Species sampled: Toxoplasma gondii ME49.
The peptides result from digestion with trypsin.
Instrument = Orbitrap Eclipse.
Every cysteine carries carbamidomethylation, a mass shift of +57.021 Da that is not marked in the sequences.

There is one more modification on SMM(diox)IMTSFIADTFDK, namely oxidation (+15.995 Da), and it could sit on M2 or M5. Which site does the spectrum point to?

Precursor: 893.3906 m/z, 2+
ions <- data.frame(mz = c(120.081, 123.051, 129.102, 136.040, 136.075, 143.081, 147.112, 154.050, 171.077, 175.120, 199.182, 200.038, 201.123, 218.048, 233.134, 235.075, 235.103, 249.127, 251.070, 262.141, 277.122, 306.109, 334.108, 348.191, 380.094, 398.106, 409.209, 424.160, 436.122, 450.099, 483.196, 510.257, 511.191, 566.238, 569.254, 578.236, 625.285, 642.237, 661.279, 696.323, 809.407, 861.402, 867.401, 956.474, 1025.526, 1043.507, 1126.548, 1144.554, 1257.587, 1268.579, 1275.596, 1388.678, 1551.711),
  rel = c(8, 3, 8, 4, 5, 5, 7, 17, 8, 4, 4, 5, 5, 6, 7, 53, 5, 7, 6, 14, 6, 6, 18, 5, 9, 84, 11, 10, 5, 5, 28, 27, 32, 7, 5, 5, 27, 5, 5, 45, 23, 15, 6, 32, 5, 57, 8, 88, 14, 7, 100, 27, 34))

M2, not M5, is consistent with b(2) at 235.075, b(3) at 398.106 and y(11) at 1275.596. The answer is M2, corresponding to SM(ox)M(diox)IMTSFIADTFDK.

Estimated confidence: 0.90
Fragment matches:
ion	m/z
y(1)	147.112
y(2)	262.141
y(3)	409.209
y(4)	510.257
y(5)	625.285
y(6)	696.323
y(7)	809.407
y(8)	956.474
y(9)	1043.507
y(10)	1144.554
y(11)	1275.596
y(12)	1388.678
y(13)	1551.711
b(2)	235.075
b(3)	398.106
b(4)	511.191
b(5)	642.237
y(1)-H2O	129.102
y(10)-H2O	1126.548
y(11)-H2O	1257.587
b(2)-CH4SO	171.077
b(3)-CH4SO	334.108
b(3)-H2O	380.094
b(5)-CH4SO	578.236
a(4)	483.196
int(M(diox)I-CO)	249.127
int(M(diox)I)	277.122
int(SFI)	348.191
int(M(ox)M(diox)I)	424.160
Imm-F	120.081